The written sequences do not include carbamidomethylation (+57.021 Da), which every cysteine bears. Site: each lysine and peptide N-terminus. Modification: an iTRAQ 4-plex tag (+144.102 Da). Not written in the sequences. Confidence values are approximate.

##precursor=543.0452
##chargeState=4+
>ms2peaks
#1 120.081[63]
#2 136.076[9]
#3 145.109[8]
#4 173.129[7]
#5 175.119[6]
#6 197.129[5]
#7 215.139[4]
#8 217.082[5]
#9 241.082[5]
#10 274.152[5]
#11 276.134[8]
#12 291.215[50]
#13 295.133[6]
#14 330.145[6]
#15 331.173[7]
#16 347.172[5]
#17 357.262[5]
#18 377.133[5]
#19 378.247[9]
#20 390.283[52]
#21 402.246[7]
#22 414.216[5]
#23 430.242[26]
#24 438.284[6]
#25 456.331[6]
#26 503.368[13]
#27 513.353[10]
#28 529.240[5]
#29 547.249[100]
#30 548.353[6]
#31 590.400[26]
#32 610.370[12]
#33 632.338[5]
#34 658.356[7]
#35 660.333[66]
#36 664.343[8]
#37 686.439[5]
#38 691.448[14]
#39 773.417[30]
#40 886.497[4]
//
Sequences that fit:
1. EASDIILTDDNFTSIVK (high, 99%)
Elemental formula: C90[13C]6H157N21[15N]2O33
Calculated monoisotopic mass: 2168.1456 Da
Mass error: +2.8 ppm
Share of listed intensity explained: 72%
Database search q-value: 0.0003
Observed mass: 2168.152 Da
Residues the ladder does not order: A2-D4, T8-F12
Fragment ions: b4 = 547.249, b5 = 660.333, imm(F) = 120.081, y2 = 390.283, y1 = 291.215, b6 = 773.417, y4 = 590.400, y5 = 691.448, y3 = 503.368, whole tag = 145.109, b1 = 274.152, int(LT-H2O) = 197.129, a5 = 632.338, b4-H2O = 529.240, int(TD) = 217.082, b7 = 886.497, int(LT) = 215.139

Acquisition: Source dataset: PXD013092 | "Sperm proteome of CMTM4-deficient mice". The biological source of the sample is Mus musculus. Experimental condition: material: sperm; itraq mix: Cmtm4 knockout and wild type. For digestion, trypsin was used. What were the spectra measured on? Q Exactive.